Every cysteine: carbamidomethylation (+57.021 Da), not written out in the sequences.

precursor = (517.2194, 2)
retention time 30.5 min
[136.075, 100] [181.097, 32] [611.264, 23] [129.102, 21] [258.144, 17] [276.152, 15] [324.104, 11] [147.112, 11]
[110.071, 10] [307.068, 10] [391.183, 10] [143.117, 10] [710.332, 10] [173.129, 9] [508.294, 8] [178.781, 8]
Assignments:
147.112  y1 +K
276.152  y2 +E
391.183  y3 +D
611.264  y5 +GY
710.332  y6 +V
324.104  b2 +YC
129.102  y1-H2O
258.144  y2-H2O
136.075  immonium Y
ID: YCVGYDEK
Assignment confidence: 99%
Mods: only the fixed ones
Molecular formula: C45H64N10O16S
Theoretical neutral mass: 1032.4222 Da
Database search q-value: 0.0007
Residues whose order the peaks leave open: Y1-C2, G4-Y5

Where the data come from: The study compares protein extraction methods for metaproteomics of reclaimed water biofilms. Six methods (B-PER, RIPA, PreOmics, SDS, AllPrep, Urea) were tested on a mixed culture of four bacteria, and the best four were then applied to non-chlorinated and chlorinated treated wastewater effluent biofilms. Cleavage enzyme: trypsin. Data were collected on Q Exactive HF.